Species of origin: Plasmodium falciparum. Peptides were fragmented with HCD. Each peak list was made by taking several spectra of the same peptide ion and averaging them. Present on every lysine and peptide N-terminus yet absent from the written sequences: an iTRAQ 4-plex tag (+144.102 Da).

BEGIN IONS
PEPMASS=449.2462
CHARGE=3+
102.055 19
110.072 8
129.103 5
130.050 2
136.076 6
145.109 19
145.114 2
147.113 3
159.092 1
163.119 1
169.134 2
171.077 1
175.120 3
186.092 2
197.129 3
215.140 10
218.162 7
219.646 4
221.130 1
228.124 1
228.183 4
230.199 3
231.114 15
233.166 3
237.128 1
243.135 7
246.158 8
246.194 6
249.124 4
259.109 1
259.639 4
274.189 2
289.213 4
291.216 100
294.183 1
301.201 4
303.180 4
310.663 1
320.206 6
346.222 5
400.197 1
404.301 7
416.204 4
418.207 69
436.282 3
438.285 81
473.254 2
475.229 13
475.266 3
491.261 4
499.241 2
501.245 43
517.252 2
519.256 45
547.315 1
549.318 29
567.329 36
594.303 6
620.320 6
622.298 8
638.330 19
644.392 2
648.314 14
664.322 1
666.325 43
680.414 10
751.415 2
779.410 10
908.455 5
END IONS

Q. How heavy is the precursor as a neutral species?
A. A neutral mass of 1344.717 Da follows from (m/z − 1.00728) × 3.

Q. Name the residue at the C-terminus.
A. K (lysine).

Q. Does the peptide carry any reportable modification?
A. No reportable modification.

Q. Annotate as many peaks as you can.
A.
102.055 → imm E
145.109 → cleaved tag
215.140 → int(LE-CO)
218.162 → a1
219.646 → y2++
221.130 → int(TF-CO)
231.114 → int(TF-H2O)
243.135 → int(LE)
246.158 → b1
249.124 → int(TF)
274.189 → y1-NH3
291.216 → y1
303.180 → b2
400.197 → b3-H2O
418.207 → b3
438.285 → y2
491.261 → a4
501.245 → b4-H2O
519.256 → b4
549.318 → y3-H2O
567.329 → y3
638.330 → a5
648.314 → b5-H2O
666.325 → b5
680.414 → y4
751.415 → a6
779.410 → b6
908.455 → b7

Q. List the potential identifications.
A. TGDTFLEFK
Certainty: firm

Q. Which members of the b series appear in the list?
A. b1, b2, b3, b4, b5, b6 and b7.

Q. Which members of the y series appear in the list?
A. y1, y2, y3 and y4.

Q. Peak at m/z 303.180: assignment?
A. For m/z 303.180, the assignment is b2: the first 2 residues (TG), charge 1+.